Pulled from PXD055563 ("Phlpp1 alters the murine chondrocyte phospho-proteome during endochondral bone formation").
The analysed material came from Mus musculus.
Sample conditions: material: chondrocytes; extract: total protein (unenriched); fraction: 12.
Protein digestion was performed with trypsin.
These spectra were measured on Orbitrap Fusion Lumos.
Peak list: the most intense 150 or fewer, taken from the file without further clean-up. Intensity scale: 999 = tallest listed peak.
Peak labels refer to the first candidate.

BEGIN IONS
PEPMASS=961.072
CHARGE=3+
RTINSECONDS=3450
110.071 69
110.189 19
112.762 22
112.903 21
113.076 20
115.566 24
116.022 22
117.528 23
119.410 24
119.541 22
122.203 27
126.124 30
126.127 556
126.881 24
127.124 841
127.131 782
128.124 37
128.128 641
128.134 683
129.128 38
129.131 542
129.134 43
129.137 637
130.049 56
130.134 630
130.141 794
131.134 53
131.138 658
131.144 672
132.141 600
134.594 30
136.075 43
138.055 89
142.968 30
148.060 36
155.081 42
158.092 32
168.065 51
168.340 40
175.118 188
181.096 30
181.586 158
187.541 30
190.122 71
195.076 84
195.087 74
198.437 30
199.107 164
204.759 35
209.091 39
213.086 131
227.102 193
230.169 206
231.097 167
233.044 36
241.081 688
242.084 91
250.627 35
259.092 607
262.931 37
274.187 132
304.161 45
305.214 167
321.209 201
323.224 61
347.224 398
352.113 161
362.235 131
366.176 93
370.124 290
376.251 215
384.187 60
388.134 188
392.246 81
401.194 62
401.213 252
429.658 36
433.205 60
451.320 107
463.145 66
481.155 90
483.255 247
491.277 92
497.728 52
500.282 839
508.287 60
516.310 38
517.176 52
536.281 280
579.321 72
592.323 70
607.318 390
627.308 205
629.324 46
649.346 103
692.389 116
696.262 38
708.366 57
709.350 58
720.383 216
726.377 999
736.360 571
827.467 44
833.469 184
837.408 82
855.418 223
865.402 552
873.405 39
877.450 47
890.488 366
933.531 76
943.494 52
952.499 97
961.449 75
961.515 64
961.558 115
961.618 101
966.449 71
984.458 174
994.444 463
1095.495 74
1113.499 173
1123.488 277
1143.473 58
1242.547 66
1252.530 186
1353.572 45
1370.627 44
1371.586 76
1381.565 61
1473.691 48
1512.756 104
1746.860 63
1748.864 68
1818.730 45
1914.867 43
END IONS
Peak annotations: 126.124 (tag reporter); 126.127 (tag reporter); 127.124 (tag reporter); 127.131 (tag reporter); 128.124 (tag reporter); 128.128 (tag reporter); 128.134 (tag reporter); 129.128 (tag reporter); 129.131 (tag reporter); 129.134 (tag reporter); 129.137 (tag reporter); 130.134 (tag reporter); 130.141 (tag reporter); 131.134 (tag reporter); 131.138 (tag reporter); 131.144 (tag reporter); 132.141 (tag reporter); 199.107 (int(EP-CO)); 209.091 (int(EP-H2O)); 227.102 (int(EP)); 231.097 (int(EE-CO)); 241.081 (int(EE-H2O)); 242.084 (int(EE-H2O)+i); 259.092 (int(EE)); 274.187 (y2); 305.214 (whole tag); 370.124 (int(EEE-H2O)); 376.251 (b1); 388.134 (int(EEE)); 483.255 (y4-NH3); 500.282 (y4); 508.287 (a2); 517.176 (int(EEEE)); 536.281 (b2); 579.321 (a3); 607.318 (b3); 629.324 (y5); 708.366 (y6-H2O); 709.350 (y6-NH3); 726.377 (y6); 736.360 (b4); 837.408 (y7-H2O); 855.418 (y7); 865.402 (b5); 966.449 (y8-H2O); 984.458 (y8); 994.444 (b6); 1095.495 (y9-H2O); 1113.499 (y9); 1123.488 (b7); 1242.547 (y10); 1252.530 (b8); 1353.572 (y11-H2O); 1371.586 (y11); 1381.565 (b9)
Sequence: (+304.21)-AC(+57.02)AEEEEEEEEEEEEPEPERV (very high)
Cleavages seen: 18 of 20; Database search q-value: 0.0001; Species: Mus musculus; Observed mass: 2880.194 Da; Residues the ladder does not order: P18-E19, R20-V21